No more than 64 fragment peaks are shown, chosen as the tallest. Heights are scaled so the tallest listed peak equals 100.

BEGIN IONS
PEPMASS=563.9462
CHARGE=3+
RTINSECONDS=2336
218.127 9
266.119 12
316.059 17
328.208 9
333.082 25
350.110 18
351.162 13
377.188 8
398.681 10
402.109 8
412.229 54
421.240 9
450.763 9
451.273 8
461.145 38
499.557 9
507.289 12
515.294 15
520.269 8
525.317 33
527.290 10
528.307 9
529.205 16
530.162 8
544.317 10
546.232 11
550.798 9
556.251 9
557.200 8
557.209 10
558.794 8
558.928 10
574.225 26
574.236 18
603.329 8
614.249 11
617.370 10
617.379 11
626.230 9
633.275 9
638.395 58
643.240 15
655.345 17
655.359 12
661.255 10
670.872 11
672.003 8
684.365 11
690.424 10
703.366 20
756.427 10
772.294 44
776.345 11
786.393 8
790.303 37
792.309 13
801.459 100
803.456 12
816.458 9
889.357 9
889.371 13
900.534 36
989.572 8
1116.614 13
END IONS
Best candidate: C[Carbamidomethyl]GDQLSEVYLIHQK (confidence 0.99)
Mods: carbamidomethylation on C1
Calculated mass: 1688.8192 Da
Mass error: -1.4 ppm
Bonds covered: 9 of 13
Protein match: Vitamin B12 import ATP-binding protein BtuD (NEF87_000726, A0ABY6HLQ3)
Position in protein: 115-128
Species: Candidatus Lokiarchaeum
Measured neutral mass: 1688.817 Da
Labelled peaks: 801.459: y6 | 638.395: y5 | 412.229: y3 | 772.294: b7-H2O | 461.145: b4 | 790.303: b7 | 900.534: y7 | 525.317: y4 | 574.225: b5 | 333.082: b3 | 643.240: b6-H2O | 515.294: y8²⁺ | 889.371: b8 | 1116.614: y9 | 546.232: a5 | 670.872: y11-NH3²⁺ | 661.255: b6 | 450.763: y7²⁺ | 557.200: b5-NH3

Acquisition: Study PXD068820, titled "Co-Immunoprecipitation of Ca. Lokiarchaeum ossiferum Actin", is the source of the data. The sample derives from Candidatus Lokiarchaeum ossiferum. Experimental condition: material: formaldehyde-crosslinked cell lysate; treatment: anti-Lokiactin antibody pull-down; extract: immunoprecipitation, on-bead digest. Peptides were produced with trypsin as the protease. The peptides were measured on timsTOF HT.